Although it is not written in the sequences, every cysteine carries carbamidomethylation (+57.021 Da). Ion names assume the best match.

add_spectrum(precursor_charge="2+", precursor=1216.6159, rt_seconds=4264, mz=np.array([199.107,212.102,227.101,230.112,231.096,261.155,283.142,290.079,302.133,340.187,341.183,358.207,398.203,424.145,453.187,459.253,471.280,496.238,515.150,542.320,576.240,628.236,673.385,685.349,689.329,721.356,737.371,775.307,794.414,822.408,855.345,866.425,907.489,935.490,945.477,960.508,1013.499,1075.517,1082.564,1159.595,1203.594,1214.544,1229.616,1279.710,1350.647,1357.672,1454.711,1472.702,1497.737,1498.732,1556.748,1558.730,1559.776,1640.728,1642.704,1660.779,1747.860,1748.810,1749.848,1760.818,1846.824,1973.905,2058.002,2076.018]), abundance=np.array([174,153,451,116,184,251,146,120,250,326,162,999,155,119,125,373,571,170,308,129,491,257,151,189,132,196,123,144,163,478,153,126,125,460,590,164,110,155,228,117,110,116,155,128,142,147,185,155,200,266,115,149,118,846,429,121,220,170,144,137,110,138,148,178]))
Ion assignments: 261.16 y2 +NK | 358.21 y3 +P | 459.25 y4 +T | 673.39 y6 +TL | 960.51 y9 +GMV | 1075.52 y10 +D | 1203.59 y11 +Q | 1350.65 y12 +F | 1497.74 y13 +F | 1747.86 y15 +HI | 231.10 b2 +TE | 302.13 b3 +A | 685.35 b7 | 822.41 b8 +H | 935.49 b9 +I | 1082.56 b10 +F | 1229.62 b11 +F | 1357.67 b12 +Q | 1472.70 b13 +D | 1660.78 b15 +GM | 341.18 y3-NH3 | 1454.71 b13-H2O | 2058.00 b19-NH3 | 794.41 a8 | 907.49 a9 | 1498.73 y13 isotope
Proposed sequence: TEAVGQVHIFFQDGMVTLTPNK
Probability correct: 0.99
Elemental formula: C109H170N28O33S | Calculated mass: 2431.2206 Da | Explained intensity: 43% | Cleavages seen: 14 of 21 | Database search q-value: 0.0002 | Protein's organism: Homo sapiens | Measured neutral mass: 2431.217 Da | Residues the ladder does not order: T1-E2, V4-V7, G14-M15, T17-L18, N21-K22

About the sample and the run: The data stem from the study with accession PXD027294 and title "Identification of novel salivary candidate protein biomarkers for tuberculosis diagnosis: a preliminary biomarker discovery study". The sample material stems from Homo sapiens. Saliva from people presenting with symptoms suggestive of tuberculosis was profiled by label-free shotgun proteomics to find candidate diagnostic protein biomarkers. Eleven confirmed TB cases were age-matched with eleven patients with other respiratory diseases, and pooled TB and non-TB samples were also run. Salivary proteins methanol/chloroform precipitated, FASP trypsin digestion, C18 desalting; nanoLC C18 (60 min 6-40% acetonitrile gradient) on Q Exactive Orbitrap, top-10 data-dependent acquisition, positive mode. Experimental condition: material: saliva. The protein sample was treated with trypsin for digestion. MS instrument: Q Exactive | fragmentation: HCD.